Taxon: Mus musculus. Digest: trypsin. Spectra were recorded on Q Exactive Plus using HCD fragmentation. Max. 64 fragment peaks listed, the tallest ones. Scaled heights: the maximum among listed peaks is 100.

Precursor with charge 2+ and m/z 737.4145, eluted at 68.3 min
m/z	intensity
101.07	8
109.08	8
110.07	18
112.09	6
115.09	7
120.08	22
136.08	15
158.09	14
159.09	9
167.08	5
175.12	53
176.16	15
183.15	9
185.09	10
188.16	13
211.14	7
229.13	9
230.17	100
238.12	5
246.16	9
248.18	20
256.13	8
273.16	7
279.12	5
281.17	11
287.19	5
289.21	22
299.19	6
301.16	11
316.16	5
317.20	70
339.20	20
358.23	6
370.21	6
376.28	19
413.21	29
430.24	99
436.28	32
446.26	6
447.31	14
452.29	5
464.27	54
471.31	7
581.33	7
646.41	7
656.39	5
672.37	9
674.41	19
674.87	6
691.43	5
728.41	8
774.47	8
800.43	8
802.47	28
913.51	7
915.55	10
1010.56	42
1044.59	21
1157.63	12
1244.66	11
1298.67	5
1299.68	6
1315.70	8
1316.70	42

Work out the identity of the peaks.
y1 +R at 175.12, y2 +A at 246.16, y4 +PS at 430.24, y6 +LE at 672.37, y7 +Q at 800.43, y8 +L at 913.51, y9 +P at 1010.56, y10 +F at 1157.63, b1 +[TMT6plex]-S at 317.20, b2 +F at 464.27, b4 +PL at 674.41, b5 +Q at 802.47, b6 +L at 915.55, b7 +E at 1044.59, y1-NH3 at 158.09, y2-NH3 at 229.13, y3-NH3 at 316.16, y4-NH3 at 413.21, b2-H2O at 446.26, b4-H2O at 656.39, a1 at 289.21, a2 at 436.28, a4 at 646.41, a5 at 774.47, precursor-H2O 2+ at 728.41, PS-H2O internal at 167.08, PL-CO internal at 183.15, PS internal at 185.09, PL internal at 211.14, PSA-H2O internal at 238.12, PSA internal at 256.13, PLQ internal at 339.20, PLQL internal at 452.29, PLQLE internal at 581.33, immonium Q at 101.07, immonium R-NH3 at 112.09, immonium F at 120.08, whole tag at 230.17

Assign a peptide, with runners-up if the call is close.
[TMT6plex]-SFPLQLEPSAR, probability 0.99

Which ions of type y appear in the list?
y1, y2, y4, y6, y7, y8, y9 and y10.